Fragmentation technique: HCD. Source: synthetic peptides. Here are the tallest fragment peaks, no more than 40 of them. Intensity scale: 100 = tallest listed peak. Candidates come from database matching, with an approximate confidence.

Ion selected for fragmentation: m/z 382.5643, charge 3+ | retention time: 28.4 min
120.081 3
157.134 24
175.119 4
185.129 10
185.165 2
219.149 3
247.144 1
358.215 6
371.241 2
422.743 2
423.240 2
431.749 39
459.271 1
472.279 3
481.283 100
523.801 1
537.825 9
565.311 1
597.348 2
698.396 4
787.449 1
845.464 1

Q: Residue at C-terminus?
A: R, arginine.

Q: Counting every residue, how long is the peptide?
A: 10 residues in total.

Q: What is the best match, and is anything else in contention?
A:
1) ALVFTSRPVR (very high)

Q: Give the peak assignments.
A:
m/z 120.08: imm. F
m/z 157.13: a2
m/z 175.12: y1
m/z 185.13: b2
m/z 219.15: int VF-CO
m/z 247.14: int VF
m/z 358.22: y6^2
m/z 371.24: y3
m/z 422.74: y7-H2O^2
m/z 423.24: y7-NH3^2
m/z 431.75: y7^2
m/z 472.28: y8-H2O^2
m/z 481.28: y8^2
m/z 537.83: y9^2
m/z 597.35: y5-NH3
m/z 698.40: y6-NH3
m/z 845.46: y7-NH3

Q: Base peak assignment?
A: At m/z 481.283: y8^2, corresponding to the last 8 residues (VFTSRPVR), charge 2+.